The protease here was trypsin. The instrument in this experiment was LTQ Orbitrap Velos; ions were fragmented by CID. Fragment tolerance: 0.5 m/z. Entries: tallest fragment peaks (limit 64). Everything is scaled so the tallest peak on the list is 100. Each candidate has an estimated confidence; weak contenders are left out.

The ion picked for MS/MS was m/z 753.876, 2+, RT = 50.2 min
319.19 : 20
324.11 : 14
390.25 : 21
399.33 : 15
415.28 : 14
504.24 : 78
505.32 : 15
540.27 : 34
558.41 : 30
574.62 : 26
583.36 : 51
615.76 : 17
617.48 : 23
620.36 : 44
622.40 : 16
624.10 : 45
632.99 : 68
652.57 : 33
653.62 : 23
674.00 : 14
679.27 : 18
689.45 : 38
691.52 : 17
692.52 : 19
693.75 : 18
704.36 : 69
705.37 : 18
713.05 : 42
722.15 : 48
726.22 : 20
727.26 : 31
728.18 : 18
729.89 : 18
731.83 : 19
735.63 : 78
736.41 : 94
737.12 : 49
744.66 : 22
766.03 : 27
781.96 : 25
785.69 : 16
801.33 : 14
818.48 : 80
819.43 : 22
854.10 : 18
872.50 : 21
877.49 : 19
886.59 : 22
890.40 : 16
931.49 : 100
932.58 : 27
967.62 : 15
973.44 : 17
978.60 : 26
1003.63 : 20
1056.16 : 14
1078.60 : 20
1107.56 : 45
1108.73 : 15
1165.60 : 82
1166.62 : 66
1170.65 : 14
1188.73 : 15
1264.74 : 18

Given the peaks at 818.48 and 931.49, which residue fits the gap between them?
The gap equals 113.01 and corresponds to leucine or isoleucine (L/I), which has a residue mass of 113.08.

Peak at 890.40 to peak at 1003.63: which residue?
Taking the difference yields 113.23, in agreement with leucine or isoleucine (L/I), residue mass 113.08.

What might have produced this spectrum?
ELVSM[+15.9949]LNSLNADGK
Estimated probability: 0.99
Not ruled out: n/a

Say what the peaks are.
319.19	y_3
390.25	y_4
504.24	y_5
505.32	y_5 isotope
583.36	y_11²⁺
617.48	y_6
632.99	y_12²⁺
689.45	b_6 or y_13²⁺
704.36	y_7
705.37	y_7 isotope
818.48	y_8
819.43	y_8 isotope
872.50	b_8-H2O
890.40	b_8
931.49	y_9
932.58	y_9 isotope
1003.63	b_9
1078.60	y_10
1165.60	y_11
1166.62	y_11 isotope
1170.65	b_11-H2O
1188.73	b_11
1264.74	y_12

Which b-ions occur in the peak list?
b8, b9 and b11.

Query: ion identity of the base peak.
The identity of the m/z 931.49 peak is y_9: the last 9 residues (LNSLNADGK), charge 1+.